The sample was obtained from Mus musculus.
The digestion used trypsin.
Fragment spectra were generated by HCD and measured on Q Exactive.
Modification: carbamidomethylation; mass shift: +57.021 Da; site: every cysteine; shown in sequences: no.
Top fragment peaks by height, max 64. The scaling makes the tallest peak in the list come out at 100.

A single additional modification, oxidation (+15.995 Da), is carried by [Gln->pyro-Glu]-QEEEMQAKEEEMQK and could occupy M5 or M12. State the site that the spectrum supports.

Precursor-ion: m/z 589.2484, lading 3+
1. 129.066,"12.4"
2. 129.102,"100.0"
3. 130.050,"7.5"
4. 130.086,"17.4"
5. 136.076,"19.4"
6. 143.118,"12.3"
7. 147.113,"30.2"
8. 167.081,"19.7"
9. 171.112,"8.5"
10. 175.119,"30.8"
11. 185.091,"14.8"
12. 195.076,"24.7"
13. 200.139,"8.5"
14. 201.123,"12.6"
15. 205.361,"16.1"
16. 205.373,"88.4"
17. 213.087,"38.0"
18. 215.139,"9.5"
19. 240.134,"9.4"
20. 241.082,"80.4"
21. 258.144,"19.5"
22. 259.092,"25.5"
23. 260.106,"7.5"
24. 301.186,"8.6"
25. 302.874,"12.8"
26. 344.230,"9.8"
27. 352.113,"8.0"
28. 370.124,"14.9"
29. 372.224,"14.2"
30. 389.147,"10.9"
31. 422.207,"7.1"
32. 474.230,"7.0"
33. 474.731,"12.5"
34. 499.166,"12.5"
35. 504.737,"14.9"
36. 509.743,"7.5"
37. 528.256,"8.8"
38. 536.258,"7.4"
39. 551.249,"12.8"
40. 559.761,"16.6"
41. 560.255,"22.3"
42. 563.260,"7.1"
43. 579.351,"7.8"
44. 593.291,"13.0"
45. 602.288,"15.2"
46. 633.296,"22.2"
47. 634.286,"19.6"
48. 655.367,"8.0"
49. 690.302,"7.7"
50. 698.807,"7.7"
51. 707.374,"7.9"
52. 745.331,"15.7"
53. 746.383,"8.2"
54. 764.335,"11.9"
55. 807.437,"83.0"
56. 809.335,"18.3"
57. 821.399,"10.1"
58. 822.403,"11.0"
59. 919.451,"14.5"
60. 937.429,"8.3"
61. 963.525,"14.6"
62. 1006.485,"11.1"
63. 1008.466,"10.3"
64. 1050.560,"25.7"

The ion evidence from y8++ at 504.737, y4 at 551.249 and y6 at 809.335 matches a modified M12 and not a modification on M5. The modification is assigned to M12: [Gln->pyro-Glu]-QEEEMQAKEEEM[Oxidation]QK.

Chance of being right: 0.99
Peak labels: 147.113 (y1), 422.207 (y3), 551.249 (y4), 809.335 (y6), 937.429 (y7), 1008.466 (y8), 504.737 (y8++), 634.286 (y10++), 698.807 (y11++), 241.082 (b2), 370.124 (b3), 499.166 (b4), 129.102 (y1-H2O), 130.086 (y1-NH3), 258.144 (y2-NH3), 745.331 (y6-CH4SO), 559.761 (y9-H2O++), 560.255 (y9-NH3++), 602.288 (y10-CH4SO++), 352.113 (b3-H2O), 213.087 (a2), 389.147 (int(EMQ))